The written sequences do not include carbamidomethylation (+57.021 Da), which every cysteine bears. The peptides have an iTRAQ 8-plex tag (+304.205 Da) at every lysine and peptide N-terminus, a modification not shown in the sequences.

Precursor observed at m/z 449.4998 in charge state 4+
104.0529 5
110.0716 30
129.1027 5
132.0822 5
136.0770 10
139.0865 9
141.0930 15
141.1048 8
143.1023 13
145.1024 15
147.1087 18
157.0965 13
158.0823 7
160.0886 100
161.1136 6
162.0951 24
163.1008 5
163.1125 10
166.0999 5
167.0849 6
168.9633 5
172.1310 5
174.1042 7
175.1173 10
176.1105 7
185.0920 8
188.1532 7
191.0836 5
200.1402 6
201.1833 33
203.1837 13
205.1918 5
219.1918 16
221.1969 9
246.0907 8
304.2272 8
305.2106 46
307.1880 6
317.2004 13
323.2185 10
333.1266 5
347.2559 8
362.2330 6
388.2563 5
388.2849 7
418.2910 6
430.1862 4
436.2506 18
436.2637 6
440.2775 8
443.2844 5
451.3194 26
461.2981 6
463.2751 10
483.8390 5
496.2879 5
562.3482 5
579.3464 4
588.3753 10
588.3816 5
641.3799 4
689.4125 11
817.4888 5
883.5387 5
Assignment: MPSMNIQTHK
Certainty: 0.90
Next best: none
Elemental formula: C63[13C]14H131N21[15N]2O21S2 | Calculated mass: 1793.9742 Da | Mass error: -2.3 ppm | Matched intensity: 21% | Bond coverage: 5 of 9 | Source protein: AHNAK nucleoprotein (Ahnak, E9Q616) | Measured neutral mass: 1793.970 Da | Residues the ladder does not order: P2-I6
Explained peaks:
  451.3194 y1
  588.3753 y2
  689.4125 y3
  817.4888 y4
  436.2506 b1
  104.0529 imm(M)
  110.0716 imm(H)
  305.2106 tag ion

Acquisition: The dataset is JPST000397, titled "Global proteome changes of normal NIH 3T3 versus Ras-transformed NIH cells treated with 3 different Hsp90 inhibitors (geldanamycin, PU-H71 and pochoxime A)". This sample is of Mus musculus origin. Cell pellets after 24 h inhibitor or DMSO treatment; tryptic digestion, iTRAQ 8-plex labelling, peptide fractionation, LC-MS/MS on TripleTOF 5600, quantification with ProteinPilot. The sample: material: cultured fibroblast cells; time: 24 h treatment; medium: DMEM with 10% fetal bovine serum; mixed in run: normal NIH-3T3 and Ras-transformed NIH-3T3 cells treated with vehicle (DMSO), geldanamycin, PU-H71 or pochoxime A. Cleaved with trypsin. MS/MS acquired on TripleTOF 5600.